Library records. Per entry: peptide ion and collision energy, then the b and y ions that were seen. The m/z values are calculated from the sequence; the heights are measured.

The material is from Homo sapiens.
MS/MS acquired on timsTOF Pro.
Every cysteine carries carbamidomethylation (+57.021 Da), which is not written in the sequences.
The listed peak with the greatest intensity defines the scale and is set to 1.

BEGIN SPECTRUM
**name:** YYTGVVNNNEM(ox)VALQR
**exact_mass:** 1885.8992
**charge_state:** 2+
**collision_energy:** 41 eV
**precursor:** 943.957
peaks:
327.134  0.35 "b2" | 416.262  0.21 "y3" | 428.182  0.35 "b3" | 485.203  0.54 "b4" | 487.299  0.16 "y4" | 584.271  0.53 "b5" | 586.367  0.15 "y5" | 683.340  0.63 "b6" | 733.403  0.59 "y6" | 797.383  0.34 "b7"
862.445  0.35 "y7" | 911.426  1.00 "b8" | 976.488  0.43 "y8" | 1090.531  0.18 "y9" | 1204.574  0.46 "y10"
END SPECTRUM

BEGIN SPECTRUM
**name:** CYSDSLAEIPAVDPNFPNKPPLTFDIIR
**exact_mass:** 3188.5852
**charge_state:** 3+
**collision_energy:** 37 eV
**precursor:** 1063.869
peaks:
324.101  0.18 "b2" | 411.133  0.60 "b3" | 516.314  0.30 "y4" | 526.160  0.77 "b4" | 536.313  0.57 "y9^2+" | 600.361  0.30 "y10^2+" | 613.192  0.18 "b5" | 663.382  0.42 "y5" | 705.909  0.38 "y12^2+" | 726.276  0.30 "b6"
797.313  0.30 "b7" | 884.991  0.21 "y15^2+" | 926.356  0.43 "b8" | 942.504  0.35 "y16^2+" | 1027.557  0.18 "y18^2+" | 1039.440  0.39 "b9" | 1071.620  0.32 "y9" | 1076.083  1.00 "y19^2+" | 1132.625  0.39 "y20^2+" | 1197.147  0.29 "y21^2+"
1199.715  0.43 "y10" | 1232.665  0.35 "y22^2+" | 1289.207  0.07 "y23^2+" | 1306.598  0.23 "b12" | 1332.723  0.14 "y24^2+" | 1390.237  0.31 "y25^2+" | 1410.810  0.30 "y12" | 1433.753  0.19 "y26^2+"
END SPECTRUM

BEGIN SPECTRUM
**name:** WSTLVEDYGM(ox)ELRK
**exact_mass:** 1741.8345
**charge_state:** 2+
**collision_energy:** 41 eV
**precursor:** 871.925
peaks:
274.119  0.95 "b2" | 303.214  0.30 "y2" | 375.166  0.41 "b3" | 416.298  0.67 "y3" | 488.250  0.73 "b4" | 545.341  0.47 "y4" | 587.319  0.85 "b5" | 716.361  0.34 "b6" | 749.397  1.00 "y6" | 831.388  0.97 "b7"
912.461  0.59 "y7" | 1027.488  0.63 "y8" | 1156.530  0.70 "y9" | 1198.509  0.58 "b10" | 1255.599  0.34 "y10" | 1368.683  0.64 "y11"
END SPECTRUM

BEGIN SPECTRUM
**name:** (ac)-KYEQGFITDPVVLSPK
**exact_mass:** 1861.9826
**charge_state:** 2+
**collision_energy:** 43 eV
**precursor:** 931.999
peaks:
244.166  0.55 "y2" | 331.198  1.00 "y3" | 334.176  0.48 "b2" | 444.282  0.42 "y4" | 463.219  0.44 "b3" | 543.350  0.09 "y5" | 591.277  0.31 "b4" | 642.419  0.35 "y6" | 648.299  0.46 "b5" | 739.471  0.48 "y7"
795.367  0.24 "b6" | 854.498  0.27 "y8" | 908.451  0.39 "b7" | 955.546  0.43 "y9" | 1009.499  0.37 "b8" | 1068.630  0.19 "y10" | 1124.526  0.33 "b9" | 1215.698  0.22 "y11" | 1221.579  0.31 "b10" | 1272.720  0.54 "y12"
1320.647  0.27 "b11" | 1419.715  0.14 "b12"
END SPECTRUM

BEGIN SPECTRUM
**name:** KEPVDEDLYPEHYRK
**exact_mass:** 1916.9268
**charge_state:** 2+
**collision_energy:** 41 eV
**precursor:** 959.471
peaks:
303.214  0.37 "y2" | 466.277  1.00 "y3" | 569.293  0.18 "b5" | 603.336  0.31 "y4" | 698.336  0.55 "b6" | 813.362  0.50 "b7" | 829.432  0.32 "y6" | 926.447  0.46 "b8" | 992.495  0.35 "y7" | 1089.510  0.37 "b9"
1105.579  0.08 "y8" | 1220.606  0.54 "y9" | 1315.605  0.45 "b11" | 1349.648  0.69 "y10"
END SPECTRUM

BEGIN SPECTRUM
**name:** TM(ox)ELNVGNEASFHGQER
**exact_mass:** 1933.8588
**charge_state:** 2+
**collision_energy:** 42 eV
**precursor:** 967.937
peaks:
249.090  0.72 "b2" | 378.133  0.54 "b3" | 489.242  0.40 "y4" | 491.217  0.28 "b4" | 605.260  0.60 "b5" | 626.300  0.72 "y5" | 704.328  0.63 "b6" | 860.401  0.59 "y7" | 875.393  0.57 "b8" | 931.438  0.59 "y8"
1060.481  1.00 "y9" | 1075.472  0.59 "b10" | 1174.524  0.48 "y10" | 1231.545  0.90 "y11" | 1444.656  0.24 "y13"
END SPECTRUM

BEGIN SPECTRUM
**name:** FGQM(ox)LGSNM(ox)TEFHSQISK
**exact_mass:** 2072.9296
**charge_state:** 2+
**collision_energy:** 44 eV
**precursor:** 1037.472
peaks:
234.145  0.53 "y2" | 333.156  0.33 "b3" | 347.229  0.71 "y3" | 475.287  0.69 "y4" | 480.191  0.39 "b4" | 562.320  0.35 "y5" | 593.275  1.00 "b5" | 650.297  0.53 "b6" | 699.378  0.85 "y6" | 737.329  0.43 "b7"
846.447  0.45 "y7" | 975.489  0.64 "y8" | 998.407  0.83 "b9" | 1076.537  0.36 "y9" | 1375.566  0.11 "b12" | 1481.669  0.12 "y13" | 1512.625  0.43 "b13" | 1594.753  0.31 "y14"
END SPECTRUM

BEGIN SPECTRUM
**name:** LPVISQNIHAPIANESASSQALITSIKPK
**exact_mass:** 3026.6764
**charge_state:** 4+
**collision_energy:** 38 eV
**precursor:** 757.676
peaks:
211.144  0.50 "b2" | 244.166  0.37 "y2" | 310.213  0.26 "b3" | 372.261  0.13 "y3" | 485.818  0.54 "y9^2+" | 501.790  1.00 "b9^2+" | 537.309  0.41 "b10^2+" | 572.377  0.14 "y5" | 638.387  0.32 "b6" | 642.377  0.47 "b12^2+"
672.398  0.53 "y13^2+" | 673.424  0.74 "y6" | 677.896  0.24 "b13^2+" | 715.914  0.24 "y14^2+" | 734.917  0.29 "b14^2+" | 752.430  0.07 "b7" | 786.508  0.21 "y7" | 799.438  0.17 "b15^2+" | 842.954  0.42 "b16^2+" | 872.976  0.42 "y17^2+"
878.473  0.31 "b17^2+" | 899.592  0.33 "y8" | 921.989  0.22 "b18^2+" | 965.505  0.05 "b19^2+" | 970.630  0.28 "y9" | 978.044  0.37 "y19^2+" | 1029.534  0.23 "b20^2+" | 1065.053  0.29 "b21^2+" | 1073.610  0.22 "b10" | 1098.688  0.05 "y10"
1170.663  0.24 "b11"
END SPECTRUM

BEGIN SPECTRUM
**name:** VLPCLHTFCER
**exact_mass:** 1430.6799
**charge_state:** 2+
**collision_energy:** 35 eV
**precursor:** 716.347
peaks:
304.162  0.48 "y2" | 470.243  1.00 "b4" | 611.261  0.55 "y4" | 712.308  0.46 "y5" | 720.386  0.46 "b6" | 821.434  0.34 "b7" | 849.367  0.51 "y6" | 962.451  0.55 "y7" | 1122.482  0.11 "y8" | 1219.535  0.13 "y9"
END SPECTRUM

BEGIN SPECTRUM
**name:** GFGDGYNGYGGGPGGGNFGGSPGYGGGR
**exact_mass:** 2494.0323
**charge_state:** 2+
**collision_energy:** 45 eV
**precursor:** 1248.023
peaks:
289.162  0.93 "y3" | 566.268  0.40 "y6" | 663.321  0.91 "y7" | 711.273  0.60 "b7" | 807.374  1.00 "y9" | 864.396  0.15 "y10" | 931.358  0.49 "b9" | 988.380  0.40 "b10" | 1256.497  0.13 "b14" | 1370.540  0.59 "b16"
1564.689  0.59 "y19"
END SPECTRUM

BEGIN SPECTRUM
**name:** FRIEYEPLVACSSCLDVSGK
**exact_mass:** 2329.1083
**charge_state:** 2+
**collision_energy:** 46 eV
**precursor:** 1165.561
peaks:
291.166  0.81 "y3" | 417.261  0.71 "b3" | 505.262  0.81 "y5" | 546.303  0.75 "b4" | 865.408  0.81 "y8" | 1112.471  0.79 "y10" | 1147.615  0.52 "b9" | 1183.508  0.63 "y11" | 1282.577  0.81 "y12" | 1378.682  0.81 "b11"
1552.746  1.00 "b13"
END SPECTRUM